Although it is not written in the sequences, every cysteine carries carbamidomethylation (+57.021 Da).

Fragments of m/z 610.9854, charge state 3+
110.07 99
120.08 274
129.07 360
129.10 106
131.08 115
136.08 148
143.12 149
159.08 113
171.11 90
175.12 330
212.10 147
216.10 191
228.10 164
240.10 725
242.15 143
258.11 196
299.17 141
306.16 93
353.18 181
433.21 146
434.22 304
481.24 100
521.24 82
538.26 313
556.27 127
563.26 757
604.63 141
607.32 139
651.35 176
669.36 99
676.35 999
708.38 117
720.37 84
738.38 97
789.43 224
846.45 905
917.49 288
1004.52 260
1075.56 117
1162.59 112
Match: (+42.01)-SQLQGLSASAGLLEQMR
Certainty: highly likely, 85%
Molecular formula: C76H131N23O27S; Precursor error: +2.1 ppm; Share of listed intensity explained: 82%; Bonds covered: 13 of 16; Measured neutral mass: 1829.934 Da; Stretches of unproven order: S1-Q2, L3-G5
Peaks accounted for: int(AG) = 129.07, int(SA-CO) = 131.08, int(GL-CO) = 143.12, int(SA) = 159.08, int(GL) = 171.11, y1 = 175.12, int(SAG) = 216.10, b2-H2O = 240.10, int(QL) = 242.15, b2 = 258.11, int(LQG) = 299.17, y2 = 306.16, b3-H2O = 353.18, y3 = 434.22, b4-H2O = 481.24, b5-H2O = 538.26, b5 = 556.27, y4 = 563.26, b6-H2O = 651.35, b6 = 669.36, y5 = 676.35, b7-H2O = 738.38, y6 = 789.43, y7 = 846.45, y8 = 917.49, y9 = 1004.52, y10 = 1075.56, y11 = 1162.59

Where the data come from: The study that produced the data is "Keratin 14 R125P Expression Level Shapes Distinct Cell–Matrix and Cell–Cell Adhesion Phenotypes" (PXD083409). Taxon: Homo sapiens. Conditions of this sample: material: integrin adhesion complexes from keratinocytes; time: 72 h culture; extract: DTBP-crosslinked integrin adhesion complex isolation, in-gel trypsin digestion. The protease used was trypsin. The data come from Q Exactive HF.